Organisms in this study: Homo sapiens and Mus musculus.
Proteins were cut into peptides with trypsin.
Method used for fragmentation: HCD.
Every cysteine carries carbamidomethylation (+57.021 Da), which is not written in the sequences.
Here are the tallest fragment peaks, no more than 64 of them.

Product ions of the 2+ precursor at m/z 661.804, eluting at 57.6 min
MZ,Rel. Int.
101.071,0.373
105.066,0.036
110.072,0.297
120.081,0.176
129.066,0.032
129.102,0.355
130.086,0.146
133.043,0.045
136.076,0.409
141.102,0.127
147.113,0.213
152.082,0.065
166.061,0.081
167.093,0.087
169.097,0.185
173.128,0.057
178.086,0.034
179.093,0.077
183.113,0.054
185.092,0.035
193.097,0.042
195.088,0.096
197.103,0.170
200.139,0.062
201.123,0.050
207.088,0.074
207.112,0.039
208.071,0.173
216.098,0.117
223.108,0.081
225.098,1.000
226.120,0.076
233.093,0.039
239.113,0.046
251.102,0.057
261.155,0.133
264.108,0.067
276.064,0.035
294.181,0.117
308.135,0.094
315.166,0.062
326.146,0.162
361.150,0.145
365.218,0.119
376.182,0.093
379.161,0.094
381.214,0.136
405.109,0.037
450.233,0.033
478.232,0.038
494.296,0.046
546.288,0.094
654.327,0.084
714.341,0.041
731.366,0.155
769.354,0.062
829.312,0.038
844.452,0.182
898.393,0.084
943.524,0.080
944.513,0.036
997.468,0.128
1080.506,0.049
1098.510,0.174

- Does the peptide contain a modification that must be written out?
  Nope.

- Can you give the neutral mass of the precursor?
  Mass (neutral) 1321.593 Da, computed as (m/z − 1.00728) × 2.

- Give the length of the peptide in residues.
  Residue count: 11.

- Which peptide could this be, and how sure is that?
  SHTVEDCLSFK (confidence 99%)

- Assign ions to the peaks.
  147.11,y1
294.18,y2
381.21,y3
494.30,y4
654.33,y5
769.35,y6
898.39,y7
997.47,y8
1098.51,y9
225.10,b2
326.15,b3
829.31,b7
129.10,y1-H2O
130.09,y1-NH3
1080.51,y9-H2O
207.09,b2-H2O
308.14,b3-H2O
197.10,a2
173.13,internal TV-CO
183.11,internal TV-H2O
201.12,internal TV
239.11,internal HT
276.06,internal DC
405.11,internal EDC
110.07,Imm-H
120.08,Imm-F
133.04,Imm-C(cam)